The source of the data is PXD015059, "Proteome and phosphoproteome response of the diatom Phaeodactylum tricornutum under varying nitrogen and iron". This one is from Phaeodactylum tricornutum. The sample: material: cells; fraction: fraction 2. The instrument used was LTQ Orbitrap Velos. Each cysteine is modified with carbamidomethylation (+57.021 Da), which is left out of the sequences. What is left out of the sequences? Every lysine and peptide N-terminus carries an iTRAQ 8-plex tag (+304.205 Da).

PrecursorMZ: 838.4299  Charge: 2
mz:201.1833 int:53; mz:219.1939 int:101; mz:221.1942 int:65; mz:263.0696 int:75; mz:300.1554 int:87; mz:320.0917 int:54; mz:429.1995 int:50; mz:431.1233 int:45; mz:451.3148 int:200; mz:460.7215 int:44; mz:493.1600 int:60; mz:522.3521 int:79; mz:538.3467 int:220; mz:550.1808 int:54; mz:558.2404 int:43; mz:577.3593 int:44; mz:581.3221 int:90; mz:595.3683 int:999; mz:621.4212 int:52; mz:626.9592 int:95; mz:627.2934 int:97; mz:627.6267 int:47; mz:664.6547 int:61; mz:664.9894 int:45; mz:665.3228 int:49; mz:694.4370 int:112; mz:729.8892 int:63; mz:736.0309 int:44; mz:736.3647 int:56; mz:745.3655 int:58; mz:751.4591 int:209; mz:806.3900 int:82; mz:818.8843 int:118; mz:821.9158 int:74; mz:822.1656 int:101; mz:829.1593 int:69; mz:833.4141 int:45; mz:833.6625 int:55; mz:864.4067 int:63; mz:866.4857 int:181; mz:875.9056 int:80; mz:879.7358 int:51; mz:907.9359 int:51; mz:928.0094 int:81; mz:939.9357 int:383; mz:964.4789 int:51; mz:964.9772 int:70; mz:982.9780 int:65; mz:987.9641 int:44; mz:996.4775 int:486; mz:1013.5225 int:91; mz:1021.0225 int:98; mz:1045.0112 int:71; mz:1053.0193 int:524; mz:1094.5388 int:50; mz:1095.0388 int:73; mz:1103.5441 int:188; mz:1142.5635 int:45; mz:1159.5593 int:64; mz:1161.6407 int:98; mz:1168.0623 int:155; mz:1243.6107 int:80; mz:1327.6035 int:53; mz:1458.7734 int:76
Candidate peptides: no confident match
Neutral mass: 1674.845 Da